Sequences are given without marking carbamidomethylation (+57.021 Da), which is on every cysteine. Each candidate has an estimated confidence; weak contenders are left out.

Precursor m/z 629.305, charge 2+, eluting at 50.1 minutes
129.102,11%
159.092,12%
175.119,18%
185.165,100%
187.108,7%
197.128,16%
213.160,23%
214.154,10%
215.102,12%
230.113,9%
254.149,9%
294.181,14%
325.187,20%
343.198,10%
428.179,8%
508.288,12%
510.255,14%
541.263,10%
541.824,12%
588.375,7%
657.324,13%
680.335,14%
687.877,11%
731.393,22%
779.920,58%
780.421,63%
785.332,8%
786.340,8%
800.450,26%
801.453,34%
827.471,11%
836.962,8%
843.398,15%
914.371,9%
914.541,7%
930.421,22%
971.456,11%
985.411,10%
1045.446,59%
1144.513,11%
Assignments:
y_1-H2O 129.102
a_2 185.165
b_2 213.160
y_2 294.181
y_4 510.255
y_5 657.324
y_8 930.421
y_9 1045.446
y_10 1144.513
Suggested sequence: IVDGSEFSEFK
Probability correct: 99%
Molecular formula: C57H84N12O20
Cleavages seen: 6 of 10
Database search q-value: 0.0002
Protein match: Biotin-dependent 3-methylcrotonyl-coenzyme A carboxylase beta1 subunit (accD1, I6YDK7)
Location: 304-314
Organism: Mycobacterium tuberculosis

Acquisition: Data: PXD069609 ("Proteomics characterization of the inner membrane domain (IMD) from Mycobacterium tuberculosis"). organism=Mycobacterium tuberculosis TBR27. The proteins were cleaved with trypsin. The instrument in this experiment was Q Exactive.